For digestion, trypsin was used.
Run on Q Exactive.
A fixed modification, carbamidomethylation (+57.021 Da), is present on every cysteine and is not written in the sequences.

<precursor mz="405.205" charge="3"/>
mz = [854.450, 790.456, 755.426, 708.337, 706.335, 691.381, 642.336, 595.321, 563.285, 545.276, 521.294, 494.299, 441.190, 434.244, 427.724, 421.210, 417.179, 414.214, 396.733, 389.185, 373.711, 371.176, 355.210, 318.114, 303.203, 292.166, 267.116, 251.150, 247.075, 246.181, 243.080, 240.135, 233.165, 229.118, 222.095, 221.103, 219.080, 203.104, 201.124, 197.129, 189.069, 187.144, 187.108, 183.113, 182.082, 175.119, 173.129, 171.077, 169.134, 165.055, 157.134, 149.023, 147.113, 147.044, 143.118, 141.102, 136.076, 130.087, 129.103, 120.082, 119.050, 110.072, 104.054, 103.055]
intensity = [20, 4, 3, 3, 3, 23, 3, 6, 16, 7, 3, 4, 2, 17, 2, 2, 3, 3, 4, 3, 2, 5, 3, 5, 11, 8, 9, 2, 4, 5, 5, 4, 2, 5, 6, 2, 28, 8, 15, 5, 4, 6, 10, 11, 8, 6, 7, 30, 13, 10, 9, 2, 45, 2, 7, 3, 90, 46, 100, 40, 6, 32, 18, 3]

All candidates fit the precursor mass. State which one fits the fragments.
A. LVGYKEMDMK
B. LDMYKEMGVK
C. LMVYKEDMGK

B, i.e. LDMYKEMGVK.

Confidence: 0.99
Peak labels:
147.113 y1
246.181 y2
303.203 y3
434.244 y4
563.285 y5
691.381 y6
854.450 y7
427.724 y7++
229.118 b2
129.103 y1-H2O
130.087 y1-NH3
545.276 y5-H2O
201.124 a2
189.069 MG internal
219.080 DM-CO internal
247.075 DM internal
292.166 YK internal
318.114 EMG internal
371.176 KEM-H2O internal
389.185 KEM internal
417.179 EMGV internal
421.210 YKE internal
104.054 immonium M
136.076 immonium Y